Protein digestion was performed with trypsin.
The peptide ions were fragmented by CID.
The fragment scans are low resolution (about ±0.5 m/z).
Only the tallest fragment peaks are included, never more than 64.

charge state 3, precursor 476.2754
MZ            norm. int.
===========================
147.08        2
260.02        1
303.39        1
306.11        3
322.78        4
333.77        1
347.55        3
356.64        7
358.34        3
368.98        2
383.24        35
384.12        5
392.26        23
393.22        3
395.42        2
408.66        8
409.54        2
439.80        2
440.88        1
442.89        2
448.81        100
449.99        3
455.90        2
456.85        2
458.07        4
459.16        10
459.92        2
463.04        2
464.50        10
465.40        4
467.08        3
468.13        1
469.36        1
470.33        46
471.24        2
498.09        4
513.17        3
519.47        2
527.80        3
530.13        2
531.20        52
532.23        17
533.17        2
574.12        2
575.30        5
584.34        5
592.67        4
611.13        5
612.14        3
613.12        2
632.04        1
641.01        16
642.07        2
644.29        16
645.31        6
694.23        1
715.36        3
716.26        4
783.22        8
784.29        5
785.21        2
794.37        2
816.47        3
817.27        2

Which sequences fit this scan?
* HGCTVLTALGTILK (very high)

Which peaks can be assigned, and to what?
y1 (147.08); y5 (531.20); y6 (644.29); y7 (715.36); y7^2 (358.34); y8 (816.47); y8^2 (408.66); b5 (498.09); b6 (611.13); b6^2 (306.11); b7^2 (356.64); b8 (783.22); b8^2 (392.26); b9^2 (448.81); b11^2 (527.80); b12^2 (584.34); b13^2 (641.01); y5-18 (513.17); b8-18^2 (383.24); prec-18^3 (470.33); y5+i (532.23); b6+i (612.14); y8+i (817.27)

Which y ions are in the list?
y1, y5, y6, y7 and y8.

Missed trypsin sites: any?
The peptide contains none.

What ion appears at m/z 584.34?
For m/z 584.34, the assignment is b12^2: the first 12 residues (HGCTVLTALGTI), charge 2+.

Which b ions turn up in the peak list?
b5, b6, b7, b8, b9, b11, b12 and b13.